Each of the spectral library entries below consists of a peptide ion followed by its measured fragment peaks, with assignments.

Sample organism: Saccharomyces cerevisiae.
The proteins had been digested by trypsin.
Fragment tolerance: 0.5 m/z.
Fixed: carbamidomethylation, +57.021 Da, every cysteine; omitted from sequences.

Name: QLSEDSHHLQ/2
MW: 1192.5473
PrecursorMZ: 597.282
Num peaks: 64
224.18 7 b2-H2O
225.18 3
242.19 5
260.21 4 y2
329.23 10 b3
344.18 8
370.24 4
390.21 4
395.23 4
397.26 14 y3
398.26 4 y3 iso1
423.25 3
436.23 5
440.26 5 b4-H2O
441.23 5 b4-NH3
444.20 4
444.74 5
458.74 4
467.74 6
468.25 6
475.28 4
476.75 14 y8++
477.24 13
524.78 5
530.21 3
533.79 12
555.27 10 b5-H2O
566.81 6
574.85 5
579.80 5
580.30 5
581.30 6
588.32 57 precursor-H2O++
588.81 100
589.31 35
589.40 6
589.80 4
589.81 16
590.31 16
603.34 4 y5-H2O
606.27 4
621.34 9 y5
659.32 4
659.34 3
676.31 4
687.43 6
693.29 4
693.30 3
728.35 5
736.38 24 y6
737.36 4 y6 iso1
737.38 7
779.37 4 b7-H2O
806.38 7
807.39 4
825.39 3
865.41 5 y7
907.44 4
917.40 5 b8-NH3
917.42 4
918.44 3
952.39 4
952.45 7 y8
953.46 11
Assignment confidence: 0.99

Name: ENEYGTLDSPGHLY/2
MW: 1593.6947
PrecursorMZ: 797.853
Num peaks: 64
244.13 16 b2
270.18 11
292.18 12
341.15 11
355.17 32 b3-H2O
373.18 78 b3
390.20 10
456.26 15
460.17 12
489.28 10 y4
491.21 16
492.29 11
494.24 11
510.25 11
518.23 21 b4-H2O
519.23 18
520.24 15
536.23 21 b4
562.25 13
586.34 60 y5
587.34 19 y5 iso1
588.34 12
593.89 10
599.31 12
607.31 13
626.31 11
648.87 11
658.29 11
659.27 22
660.28 13
660.34 14
667.85 23
670.34 14
670.85 13
673.37 78 y6
674.37 20 y6 iso1
676.29 38 b6-H2O or y12++
677.29 20
683.40 10
694.31 33 b6
700.86 10
721.42 12
733.37 20 y13++
747.81 10
758.87 11
765.39 10
771.37 28
780.88 17
781.86 15
788.39 100 y7
788.89 12 precursor-H2O++
789.39 34
790.36 14
790.39 12
799.95 50
800.44 39
800.75 13
879.48 10
901.49 24 y8
902.48 17 y8 iso1
1004.54 12
1042.56 14
1059.55 41 y10
1060.57 21 y10 iso1
Assignment confidence: 0.99